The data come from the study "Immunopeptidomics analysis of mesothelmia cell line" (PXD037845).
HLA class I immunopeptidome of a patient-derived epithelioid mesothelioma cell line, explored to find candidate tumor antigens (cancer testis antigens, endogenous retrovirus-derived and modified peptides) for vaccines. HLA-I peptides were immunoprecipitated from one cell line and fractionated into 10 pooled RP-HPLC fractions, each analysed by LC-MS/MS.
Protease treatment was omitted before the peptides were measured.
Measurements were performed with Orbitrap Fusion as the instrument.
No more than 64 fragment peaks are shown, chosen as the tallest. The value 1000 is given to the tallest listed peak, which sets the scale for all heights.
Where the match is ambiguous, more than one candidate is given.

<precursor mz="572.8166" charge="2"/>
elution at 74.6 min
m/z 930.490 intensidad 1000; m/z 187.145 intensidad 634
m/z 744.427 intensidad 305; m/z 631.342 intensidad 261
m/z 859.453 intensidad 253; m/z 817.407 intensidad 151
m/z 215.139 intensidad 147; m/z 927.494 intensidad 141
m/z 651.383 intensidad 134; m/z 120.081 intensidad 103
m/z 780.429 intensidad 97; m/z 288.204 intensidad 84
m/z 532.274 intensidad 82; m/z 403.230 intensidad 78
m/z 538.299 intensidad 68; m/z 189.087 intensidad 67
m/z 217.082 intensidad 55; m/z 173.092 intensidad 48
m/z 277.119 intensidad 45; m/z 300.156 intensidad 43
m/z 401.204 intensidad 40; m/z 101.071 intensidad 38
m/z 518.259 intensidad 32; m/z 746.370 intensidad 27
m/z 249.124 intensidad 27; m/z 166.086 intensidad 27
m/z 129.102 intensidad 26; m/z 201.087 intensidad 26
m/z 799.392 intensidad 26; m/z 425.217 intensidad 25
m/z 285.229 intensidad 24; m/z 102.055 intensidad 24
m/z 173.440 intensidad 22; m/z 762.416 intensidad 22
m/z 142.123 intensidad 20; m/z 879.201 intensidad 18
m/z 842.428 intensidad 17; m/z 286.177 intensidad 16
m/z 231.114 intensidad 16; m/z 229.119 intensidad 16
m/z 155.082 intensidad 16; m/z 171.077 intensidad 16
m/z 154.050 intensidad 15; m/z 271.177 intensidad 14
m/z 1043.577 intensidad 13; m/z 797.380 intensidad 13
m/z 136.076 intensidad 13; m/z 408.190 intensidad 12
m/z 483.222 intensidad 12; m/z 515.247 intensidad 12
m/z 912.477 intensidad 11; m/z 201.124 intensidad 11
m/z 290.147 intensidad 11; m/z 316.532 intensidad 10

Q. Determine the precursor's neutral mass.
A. 1143.619 Da = 2 × (m/z − 1.00728).

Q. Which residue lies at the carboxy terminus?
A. Residue: leucine or isoleucine (L/I).

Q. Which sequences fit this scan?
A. TIADIVEDRL
Est. probability: 99%
Other candidates: nothing close

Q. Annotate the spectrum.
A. {"E immonium": 102.06, "a2": 187.15, "int(DI-CO)": 201.12, "b2": 215.14, "int(DI)": 229.12, "y2-NH3": 271.18, "b3": 286.18, "y2": 288.20, "int(IAD)": 300.16, "b4": 401.20, "y3": 403.23, "y4-NH3": 515.25, "y4": 532.27, "y5": 631.34, "y6": 744.43, "y7-NH3": 842.43, "y7": 859.45, "y8-H2O": 912.48, "y8": 930.49, "y9": 1043.58}

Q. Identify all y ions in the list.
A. y2, y3, y4, y5, y6, y7, y8 and y9.

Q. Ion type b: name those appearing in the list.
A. b2, b3 and b4.